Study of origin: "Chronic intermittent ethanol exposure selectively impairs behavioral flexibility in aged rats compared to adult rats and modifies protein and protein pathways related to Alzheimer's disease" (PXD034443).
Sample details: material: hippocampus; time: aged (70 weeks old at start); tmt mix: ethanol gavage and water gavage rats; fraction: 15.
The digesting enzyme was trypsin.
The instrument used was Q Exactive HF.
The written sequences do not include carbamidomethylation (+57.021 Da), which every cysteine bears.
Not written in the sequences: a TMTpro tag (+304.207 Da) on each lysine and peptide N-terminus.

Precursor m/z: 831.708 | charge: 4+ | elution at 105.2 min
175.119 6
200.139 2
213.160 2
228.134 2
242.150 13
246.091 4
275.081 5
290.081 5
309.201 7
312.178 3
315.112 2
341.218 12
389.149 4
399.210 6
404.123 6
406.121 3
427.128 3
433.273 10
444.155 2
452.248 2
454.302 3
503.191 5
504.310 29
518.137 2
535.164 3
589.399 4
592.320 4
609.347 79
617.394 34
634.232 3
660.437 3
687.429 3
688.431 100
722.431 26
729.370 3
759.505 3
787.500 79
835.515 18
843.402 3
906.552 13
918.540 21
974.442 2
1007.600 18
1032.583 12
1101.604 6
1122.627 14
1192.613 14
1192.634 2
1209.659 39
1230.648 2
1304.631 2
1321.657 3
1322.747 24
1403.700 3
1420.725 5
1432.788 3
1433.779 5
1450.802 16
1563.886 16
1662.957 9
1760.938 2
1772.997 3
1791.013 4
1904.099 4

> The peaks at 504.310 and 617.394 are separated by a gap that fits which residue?
Taking the difference yields 113.084, in agreement with leucine or isoleucine (L/I), residue mass 113.084.

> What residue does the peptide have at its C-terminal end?
Arginine, written R.

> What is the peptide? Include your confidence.
QALAVMNCEVLQVLQLSDTAIIPISHR (confidence 0.99)

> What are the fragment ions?
175.119  y1
312.178  y2
399.210  y3
609.347  y5
722.431  y6
835.515  y7
906.552  y8
1007.600  y9
1122.627  y10
1209.659  y11
1322.747  y12
1450.802  y13
1563.886  y14
1662.957  y15
1791.013  y16
1904.099  y17
433.273  b1
504.310  b2
617.394  b3
688.431  b4
787.500  b5
918.540  b6
1032.583  b7
1192.613  b8
1321.657  b9
1420.725  b10
1760.938  b13
592.320  y5-NH3
1192.634  y11-NH3
1432.788  y13-H2O
1433.779  y13-NH3
1772.997  y16-H2O
1304.631  b9-NH3
1403.700  b10-NH3
589.399  a3
660.437  a4
759.505  a5
200.139  QV-CO internal
213.160  VL internal
228.134  QV internal
242.150  LQ internal
246.091  MN internal
275.081  NC internal
290.081  CE internal
341.218  VLQ internal
389.149  CEV internal
404.123  NCE internal
406.121  MNC internal
454.302  LQVL internal
503.191  NCEV internal
535.164  MNCE internal

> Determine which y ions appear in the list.
y1, y2, y3, y5, y6, y7, y8, y9, y10, y11, y12, y13, y14, y15, y16 and y17.

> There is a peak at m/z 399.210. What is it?
The m/z 399.210 peak is y3, meaning the last 3 residues (SHR), charge 1+.

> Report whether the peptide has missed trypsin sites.
Count: 0.

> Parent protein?
Coronin-7 (Coro7, O35828), residues 318 to 344; the same sequence is also encoded elsewhere (other genes: 1).